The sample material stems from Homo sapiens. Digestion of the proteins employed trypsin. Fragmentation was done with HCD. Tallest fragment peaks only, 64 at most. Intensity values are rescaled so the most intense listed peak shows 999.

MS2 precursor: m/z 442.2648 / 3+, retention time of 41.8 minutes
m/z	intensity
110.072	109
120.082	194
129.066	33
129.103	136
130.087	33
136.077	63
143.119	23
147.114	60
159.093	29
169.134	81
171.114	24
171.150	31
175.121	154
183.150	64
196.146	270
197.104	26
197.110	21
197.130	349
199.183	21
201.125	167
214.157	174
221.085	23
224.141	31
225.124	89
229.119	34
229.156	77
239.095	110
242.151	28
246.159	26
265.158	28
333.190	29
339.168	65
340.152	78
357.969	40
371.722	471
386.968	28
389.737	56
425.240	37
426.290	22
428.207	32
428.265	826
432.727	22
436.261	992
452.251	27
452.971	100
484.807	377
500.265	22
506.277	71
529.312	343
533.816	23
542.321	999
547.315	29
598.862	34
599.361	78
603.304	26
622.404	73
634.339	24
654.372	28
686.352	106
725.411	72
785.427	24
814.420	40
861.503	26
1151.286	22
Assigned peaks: [(143.119, "int. LG-CO"), (169.134, "int. PV-CO"), (171.114, "int. LG"), (175.121, "y1"), (197.130, "int. PV"), (201.125, "int. ID-CO"), (214.157, "a2"), (224.141, "b2-H2O"), (225.124, "b2-NH3"), (229.119, "int. ID"), (242.151, "b2"), (246.159, "y2"), (265.158, "y5^2"), (333.190, "y3"), (339.168, "b3-H2O"), (340.152, "b3-NH3"), (371.722, "y7^2"), (389.737, "b7-H2O^2"), (428.265, "y8^2"), (436.261, "prec-H2O^3"), (452.251, "b4-H2O"), (484.807, "y9^2"), (529.312, "y5"), (542.321, "y10^2"), (598.862, "y11^2"), (725.411, "y7-NH3")]
Proposed peptide: QIDILGRPVSAR, probability 0.99
Calculated mass: 1323.7623 Da; Source protein: Zinc finger protein with KRAB and SCAN domains 8 (ZKSCAN8, Q15776); Location: 132-143; Protein's organism: Homo sapiens; Observed mass: 1323.773 Da